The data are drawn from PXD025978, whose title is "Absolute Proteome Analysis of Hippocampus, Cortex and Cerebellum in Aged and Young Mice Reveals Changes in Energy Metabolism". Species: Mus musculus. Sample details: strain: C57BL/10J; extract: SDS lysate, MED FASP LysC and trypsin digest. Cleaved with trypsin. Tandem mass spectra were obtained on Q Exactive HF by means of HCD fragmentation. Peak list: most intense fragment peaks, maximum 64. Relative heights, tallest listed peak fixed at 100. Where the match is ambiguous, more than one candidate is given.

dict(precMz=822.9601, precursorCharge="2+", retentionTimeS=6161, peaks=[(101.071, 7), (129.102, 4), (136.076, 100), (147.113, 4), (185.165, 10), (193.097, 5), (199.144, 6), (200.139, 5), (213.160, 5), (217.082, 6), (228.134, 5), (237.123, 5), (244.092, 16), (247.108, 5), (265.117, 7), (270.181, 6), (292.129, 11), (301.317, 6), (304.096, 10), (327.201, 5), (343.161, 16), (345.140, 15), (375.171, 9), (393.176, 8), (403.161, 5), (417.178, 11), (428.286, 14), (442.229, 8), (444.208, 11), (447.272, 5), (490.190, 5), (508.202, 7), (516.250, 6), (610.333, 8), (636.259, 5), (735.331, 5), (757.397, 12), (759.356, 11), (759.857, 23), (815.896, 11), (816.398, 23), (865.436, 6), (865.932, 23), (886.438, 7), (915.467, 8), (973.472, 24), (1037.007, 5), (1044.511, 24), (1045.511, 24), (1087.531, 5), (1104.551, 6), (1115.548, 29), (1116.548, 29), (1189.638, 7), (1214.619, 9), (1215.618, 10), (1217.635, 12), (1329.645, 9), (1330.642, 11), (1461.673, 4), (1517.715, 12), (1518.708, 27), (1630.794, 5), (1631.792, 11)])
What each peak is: 147.113 y1 +K; 428.286 y4 +PAL; 1104.551 b10; 1217.635 b11 +I; 129.102 y1-H2O; 973.472 b9-H2O; 1087.531 b10-NH3; 1189.638 a11
Sequences that fit:
- RFGLEGCEVLIPALK (60%)
Measured neutral mass: 1643.906 Da
Likely interfering peptide: AGYTDQVVIGMDVAASEFYRSGK (3+), giving 292.129 b3; 393.176 b4; 508.202 b5; 610.333 y5; 636.259 b6; 735.331 b7; 757.397 y6; 886.438 y7; 1044.511 y9; 1115.548 y10; 1214.619 y11; 1329.645 y12; 1517.715 y14; 1630.794 y15